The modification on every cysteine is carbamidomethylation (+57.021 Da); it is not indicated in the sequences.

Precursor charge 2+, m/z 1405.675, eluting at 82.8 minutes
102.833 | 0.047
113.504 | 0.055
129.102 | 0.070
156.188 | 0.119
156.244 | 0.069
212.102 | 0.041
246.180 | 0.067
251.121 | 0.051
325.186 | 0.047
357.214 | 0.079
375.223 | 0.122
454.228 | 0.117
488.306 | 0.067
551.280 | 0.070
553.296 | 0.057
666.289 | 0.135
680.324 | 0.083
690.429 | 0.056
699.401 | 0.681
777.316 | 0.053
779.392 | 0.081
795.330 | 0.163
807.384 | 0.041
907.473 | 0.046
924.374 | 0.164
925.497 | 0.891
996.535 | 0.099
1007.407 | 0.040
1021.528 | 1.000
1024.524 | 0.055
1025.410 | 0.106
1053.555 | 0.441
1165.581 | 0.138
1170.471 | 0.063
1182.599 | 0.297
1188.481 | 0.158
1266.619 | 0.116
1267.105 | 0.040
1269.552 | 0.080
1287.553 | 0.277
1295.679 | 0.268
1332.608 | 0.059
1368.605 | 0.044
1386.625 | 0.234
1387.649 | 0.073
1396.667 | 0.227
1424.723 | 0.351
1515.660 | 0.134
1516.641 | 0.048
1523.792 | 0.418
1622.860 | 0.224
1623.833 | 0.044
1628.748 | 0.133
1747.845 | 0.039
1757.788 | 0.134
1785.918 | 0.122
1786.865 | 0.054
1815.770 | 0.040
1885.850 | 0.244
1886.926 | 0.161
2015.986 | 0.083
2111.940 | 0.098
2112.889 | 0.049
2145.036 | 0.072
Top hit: FMSDGKEETYVVELEGAPEPNIEVK [almost certain]
Modifications: none
Formula: C124H192N28O44S
Explained intensity: 76%
Bonds covered: 19 of 24
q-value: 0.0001
Measured neutral mass: 2809.335 Da
Order taken from the database: F1-M2, S3-D4, G5-K6, P18-E19, P20-N21
Assignments:
129.102	y1-H2O
212.102	internal-PN
246.180	y2
251.121	a2
325.186	internal-PNI
357.214	y3-H2O
375.223	y3
454.228	internal-EPNI
488.306	y4
551.280	internal-PEPNI
553.296	internal-PNIEV
666.289	b6
680.324	internal-PEPNIE
699.401	y6
777.316	b7-H2O
795.330	b7
924.374	b8
925.497	y8
996.535	y9
1007.407	b9-H2O
1053.555	y10
1165.581	y21^2+
1170.471	b10-H2O
1182.599	y11
1188.481	b10
1266.619	y23^2+
1269.552	b11-H2O
1287.553	b11
1295.679	y12
1332.608	b24^2+
1368.605	b12-H2O
1386.625	b12
1396.667	p-H2O^2+
1424.723	y13
1515.660	b13
1523.792	y14
1622.860	y15
1628.748	b14
1757.788	b15
1785.918	y16
1885.850	b17
2111.940	b19
2145.036	y19

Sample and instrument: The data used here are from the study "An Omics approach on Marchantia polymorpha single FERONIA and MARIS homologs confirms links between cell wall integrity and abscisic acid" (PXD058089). Sample from Marchantia polymorpha. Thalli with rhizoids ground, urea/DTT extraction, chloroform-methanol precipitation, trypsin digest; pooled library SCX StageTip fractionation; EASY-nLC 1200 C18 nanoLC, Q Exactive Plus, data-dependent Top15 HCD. Sample conditions: run type: fraction series; material: thallus with rhizoids; pooled conditions: Tak-1, Tak-2, Mpfer-1, Mpmri-1; extract: strong cation exchange fractionation; fraction: SCX fraction 6. The digesting enzyme was trypsin. Spectra from Q Exactive Plus, fragmentation method HCD.